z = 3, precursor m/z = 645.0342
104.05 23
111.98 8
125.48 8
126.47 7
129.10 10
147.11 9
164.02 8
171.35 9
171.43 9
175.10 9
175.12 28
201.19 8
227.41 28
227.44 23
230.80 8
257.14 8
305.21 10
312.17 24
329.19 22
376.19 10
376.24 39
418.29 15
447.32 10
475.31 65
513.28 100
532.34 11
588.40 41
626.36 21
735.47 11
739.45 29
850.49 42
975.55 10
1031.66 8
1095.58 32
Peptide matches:
- (itraq8)-AVIFDMGGVLLPSPGR (prob. 99%)
Chemical formula: C81[13C]7H145N22[15N]O23S
Error: -0.1 ppm
Matched intensity: 72%
Neutral mass: 1932.081 Da
Residues the ladder does not order: M6-G8, P12-S13, P14-G15
Peak assignments:
104.05 23 imm. M
111.98 8 ?
125.48 8 ?
126.47 7 ?
129.10 10 ?
147.11 9 ?
164.02 8 ?
171.35 9 ?
171.43 9 ?
175.10 9 ?
175.12 28 y1
201.19 8 ?
227.41 28 ?
227.44 23 ?
230.80 8 ?
257.14 8 y5^2
305.21 10 whole tag
312.17 24 y3-NH3
329.19 22 y3
376.19 10 ?
376.24 39 b1
418.29 15 ?
447.32 10 a2
475.31 65 b2
513.28 100 y5
532.34 11 ?
588.40 41 b3
626.36 21 y6
735.47 11 b4
739.45 29 y7
850.49 42 b5
975.55 10 ?
1031.66 8 ?
1095.58 32 b8

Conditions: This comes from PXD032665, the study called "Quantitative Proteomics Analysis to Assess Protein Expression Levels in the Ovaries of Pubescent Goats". Organism of origin: Capra hircus. Recorded for this sample: strain: Anhui white goat; material: ovary; itraq mix: prepubertal and pubertal ovaries. Protein digestion was performed with trypsin. The instrument was Q Exactive HF.